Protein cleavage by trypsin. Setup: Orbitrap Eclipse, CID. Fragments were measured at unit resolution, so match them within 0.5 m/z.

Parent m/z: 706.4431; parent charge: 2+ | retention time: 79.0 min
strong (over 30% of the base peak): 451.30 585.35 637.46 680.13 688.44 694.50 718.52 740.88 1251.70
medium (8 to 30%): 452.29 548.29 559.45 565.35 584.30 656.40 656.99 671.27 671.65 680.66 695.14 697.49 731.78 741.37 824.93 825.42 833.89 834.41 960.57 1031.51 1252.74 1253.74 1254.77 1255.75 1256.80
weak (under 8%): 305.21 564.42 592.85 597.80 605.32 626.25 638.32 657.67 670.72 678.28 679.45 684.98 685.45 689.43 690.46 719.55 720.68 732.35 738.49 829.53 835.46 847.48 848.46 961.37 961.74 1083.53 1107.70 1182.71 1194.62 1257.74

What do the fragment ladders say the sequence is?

Precursor m/z 706.4431 at 2+ works out to 1410.872 Da neutral mass.

Beginning at water plus a proton (19.018), read the y ions from the C-terminus:
y1 451.30: +432.28 = K(+304.21)
y2 564.42: +113.12 = L/I
y4 718.52: +154.10 = a gap that fits G + P (order open)
y5 847.48: +128.96 = E
y6 960.57: +113.09 = L/I
Last y -> MH+ (whole peptide): 451.31 = F with the terminal +304.21

For the b series, read from the N-terminus and start from a proton (1.007):
b1 452.29: +451.28 = F with the terminal +304.21
b2 565.35: +113.06 = L/I
b3 694.50: +129.15 = E
b5 848.46: +153.96 = a gap that fits G + P (order open)
From: last b ion; to: whole peptide (MH+ - H2O); difference: 545.41 = a gap that fits K(+304.21) + L/I (order open)

These singly charged ions give only part of the sequence: (tmtpro)-FLE<gap 153.96>LK(tmtpro). Any L could be I.

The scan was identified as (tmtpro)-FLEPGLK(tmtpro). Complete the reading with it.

Gap 153.96 -> PG (154.074)
Peptide mass: 1410.873 Da (calculated).

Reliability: 98%
Interpreted peaks:
  451.30 y1
  452.29 b1
  548.29 b2-NH3
  564.42 y2
  565.35 b2
  694.50 b3
  697.49 precursor-H2O(2+)
  718.52 y4
  719.55 y4 M+1
  829.53 y5-H2O
  847.48 y5
  848.46 b5
  960.57 y6
  961.37 y6 M+1